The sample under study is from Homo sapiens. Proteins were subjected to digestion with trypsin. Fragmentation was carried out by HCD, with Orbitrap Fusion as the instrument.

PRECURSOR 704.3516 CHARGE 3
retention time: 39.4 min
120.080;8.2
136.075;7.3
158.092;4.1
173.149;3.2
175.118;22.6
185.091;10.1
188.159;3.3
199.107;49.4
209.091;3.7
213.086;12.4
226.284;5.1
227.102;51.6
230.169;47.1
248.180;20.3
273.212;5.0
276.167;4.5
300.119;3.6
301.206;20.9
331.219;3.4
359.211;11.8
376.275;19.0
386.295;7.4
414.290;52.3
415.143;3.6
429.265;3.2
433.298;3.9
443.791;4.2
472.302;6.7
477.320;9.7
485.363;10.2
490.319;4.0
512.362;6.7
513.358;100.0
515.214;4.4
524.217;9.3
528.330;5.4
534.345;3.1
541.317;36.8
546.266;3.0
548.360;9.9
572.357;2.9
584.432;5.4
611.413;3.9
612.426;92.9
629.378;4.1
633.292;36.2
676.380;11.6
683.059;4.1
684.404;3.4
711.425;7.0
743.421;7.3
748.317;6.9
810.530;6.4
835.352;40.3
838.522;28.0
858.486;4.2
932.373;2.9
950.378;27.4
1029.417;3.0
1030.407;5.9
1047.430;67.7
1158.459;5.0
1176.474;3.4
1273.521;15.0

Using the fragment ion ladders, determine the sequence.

With m/z 704.3516 and charge 3+, the precursor has a neutral mass of 2110.033 Da.

y series (read from the C-terminus; start 19.018, water plus a proton):
y1 175.118: +156.100 = R
y(n) 546.266: +371.148 = a gap of unknown composition
y(n) 633.292: +87.026 = S
y(n) 748.317: +115.025 = D
y(n) 835.352: +87.035 = S
y(n) 950.378: +115.026 = D
y(n) 1047.430: +97.052 = P
y(n) 1176.474: +129.044 = E
y(n) 1273.521: +97.047 = P
Last y ion to whole peptide (MH+): 837.52 = a gap of unknown composition

b ladder, read from the N-terminal end, beginning with a proton (1.007):
b1 301.206: +300.199 = A with the terminal +229.16
b2 414.290: +113.084 = L/I
b3 513.358: +99.068 = V
b4 612.426: +99.068 = V
b6 838.522: +226.096 = a gap consistent with E + P

These singly charged ions give only part of the sequence: [TMT6plex]-ALVV[226.096]PEPDSDS[371.148]R. L is written for L/I.

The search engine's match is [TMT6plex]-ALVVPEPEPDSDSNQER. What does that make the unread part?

226.096 = PE (calculated 226.095)
371.148 = NQE (calculated 371.144)
Its calculated mass is 2110.038 Da, and the precursor gives 2110.033.

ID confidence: 0.99
Assigned peaks: 175.118 -> y1, 546.266 -> y4, 633.292 -> y5, 748.317 -> y6, 835.352 -> y7, 950.378 -> y8, 1047.430 -> y9, 524.217 -> y9++, 1176.474 -> y10, 1273.521 -> y11, 301.206 -> b1, 414.290 -> b2, 513.358 -> b3, 612.426 -> b4, 838.522 -> b6, 158.092 -> y1-NH3, 932.373 -> y8-H2O, 1029.417 -> y9-H2O, 1030.407 -> y9-NH3, 515.214 -> y9-H2O++, 1158.459 -> y10-H2O, 273.212 -> a1, 386.295 -> a2, 485.363 -> a3, 584.432 -> a4, 810.530 -> a6, 185.091 -> internal PD-CO, 199.107 -> internal PE-CO, 209.091 -> internal PE-H2O, 213.086 -> internal PD, 227.102 -> internal PE, 300.119 -> internal PDS, 415.143 -> internal PDSD, 230.169 -> cleaved tag